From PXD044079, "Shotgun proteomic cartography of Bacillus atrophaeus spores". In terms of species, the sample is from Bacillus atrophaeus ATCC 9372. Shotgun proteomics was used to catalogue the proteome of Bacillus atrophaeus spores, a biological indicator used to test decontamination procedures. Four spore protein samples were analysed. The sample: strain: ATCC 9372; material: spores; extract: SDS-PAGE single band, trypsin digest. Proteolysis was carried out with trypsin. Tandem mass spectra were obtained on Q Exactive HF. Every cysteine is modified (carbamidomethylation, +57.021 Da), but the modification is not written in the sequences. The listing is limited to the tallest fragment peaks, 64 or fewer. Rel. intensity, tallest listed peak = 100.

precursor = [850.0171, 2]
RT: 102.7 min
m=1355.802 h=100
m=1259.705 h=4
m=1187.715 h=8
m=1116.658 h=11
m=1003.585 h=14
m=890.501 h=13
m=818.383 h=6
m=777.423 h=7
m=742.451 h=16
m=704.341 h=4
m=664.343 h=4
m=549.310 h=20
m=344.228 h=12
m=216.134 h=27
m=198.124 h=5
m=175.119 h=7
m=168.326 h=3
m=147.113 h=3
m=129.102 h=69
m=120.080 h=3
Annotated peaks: y1 +R = 175.12 | y5 = 549.31 | y6 +D = 664.34 | y7 +L = 777.42 | y8 +I = 890.50 | y9 +I = 1003.59 | y10 +L = 1116.66 | y11 +A = 1187.72 | y13 +PA = 1355.80 | y14^2 +K = 742.45 | b2 +SK = 216.13 | b3 +K = 344.23 | b2-18 = 198.12 | imm F = 120.08
Plausible peptides:
  SKKPAALIILDGFGLR (prob. 0.99)
Calculated monoisotopic mass: 1698.0192 Da
Error: +0.2 ppm
Explained intensity: 74%
Cleavages seen: 10 of 15